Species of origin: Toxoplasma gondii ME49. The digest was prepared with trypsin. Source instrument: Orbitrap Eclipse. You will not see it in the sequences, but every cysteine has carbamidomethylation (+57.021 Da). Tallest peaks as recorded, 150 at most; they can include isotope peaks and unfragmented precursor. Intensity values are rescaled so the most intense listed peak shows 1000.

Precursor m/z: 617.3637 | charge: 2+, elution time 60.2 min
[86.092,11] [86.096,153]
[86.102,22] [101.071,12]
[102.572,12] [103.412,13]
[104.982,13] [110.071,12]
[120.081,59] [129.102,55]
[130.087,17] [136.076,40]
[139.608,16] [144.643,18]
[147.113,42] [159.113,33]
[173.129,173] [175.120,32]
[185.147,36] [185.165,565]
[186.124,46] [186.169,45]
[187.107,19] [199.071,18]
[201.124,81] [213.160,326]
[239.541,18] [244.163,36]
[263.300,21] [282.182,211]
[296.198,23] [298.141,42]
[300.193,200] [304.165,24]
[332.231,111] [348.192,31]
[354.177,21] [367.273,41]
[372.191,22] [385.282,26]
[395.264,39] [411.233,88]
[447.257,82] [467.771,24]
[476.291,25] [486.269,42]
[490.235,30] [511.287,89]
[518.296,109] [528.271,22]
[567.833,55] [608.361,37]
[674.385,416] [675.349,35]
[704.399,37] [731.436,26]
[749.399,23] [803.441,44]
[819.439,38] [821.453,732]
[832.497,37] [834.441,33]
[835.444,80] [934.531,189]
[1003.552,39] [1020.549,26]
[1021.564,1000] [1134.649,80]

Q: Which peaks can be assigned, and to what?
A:
147.113  y(1)
332.231  y(3)
447.257  y(4)
518.296  y(5)
674.385  y(7)
821.453  y(8)
411.233  y(8)^2
934.531  y(9)
467.771  y(9)^2
1021.564  y(10)
511.287  y(10)^2
1134.649  y(11)
567.833  y(11)^2
213.160  b(2)
300.193  b(3)
129.102  y(1)-H2O
130.087  y(1)-NH3
803.441  y(8)-H2O
1003.552  y(10)-H2O
282.182  b(3)-H2O
395.264  b(4)-H2O
185.165  a(2)
608.361  p-H2O^2
173.129  internal LS-CO
186.124  internal GK
201.124  internal LS
304.165  internal FGV
348.192  internal SIF
372.191  internal ADGK
86.096  immonium L/I
120.081  immonium F
186.169  a(2) 13C

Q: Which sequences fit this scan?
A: VLSIFGVADGKK
Est. probability: 0.99

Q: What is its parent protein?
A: Rhoptry kinase family protein ROP40 (Incomplete catalytic triad) (ROP40, S8G8N6), residues 277 to 288.

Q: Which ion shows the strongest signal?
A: m/z 1021.564 corresponds to y(10), i.e. the last 10 residues (SIFGVADGKK), charge 1+.